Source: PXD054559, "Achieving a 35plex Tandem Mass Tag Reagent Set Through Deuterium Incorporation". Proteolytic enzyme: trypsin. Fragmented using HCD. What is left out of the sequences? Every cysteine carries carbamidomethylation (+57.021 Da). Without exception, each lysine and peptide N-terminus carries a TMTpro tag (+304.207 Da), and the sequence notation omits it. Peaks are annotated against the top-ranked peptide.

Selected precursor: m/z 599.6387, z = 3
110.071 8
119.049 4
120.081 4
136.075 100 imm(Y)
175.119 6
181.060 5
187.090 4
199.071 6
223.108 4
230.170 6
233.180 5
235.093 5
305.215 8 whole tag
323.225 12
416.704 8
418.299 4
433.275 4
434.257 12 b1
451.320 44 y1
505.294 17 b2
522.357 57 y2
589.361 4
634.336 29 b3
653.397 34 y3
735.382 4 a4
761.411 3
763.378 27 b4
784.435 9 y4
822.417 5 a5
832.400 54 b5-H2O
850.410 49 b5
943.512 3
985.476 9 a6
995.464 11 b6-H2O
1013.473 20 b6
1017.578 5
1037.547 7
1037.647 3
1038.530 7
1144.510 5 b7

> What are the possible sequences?
EAEESYMMAK
Confidence: very strong
Runners-up: none close

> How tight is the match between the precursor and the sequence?
Compared with the calculated m/z (599.6400), the error amounts to -2.2 ppm.

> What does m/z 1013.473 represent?
The signal at m/z 1013.473 corresponds to b6, namely the first 6 residues (EAEESY), charge 1+.

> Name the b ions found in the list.
b1, b2, b3, b4, b5, b6 and b7.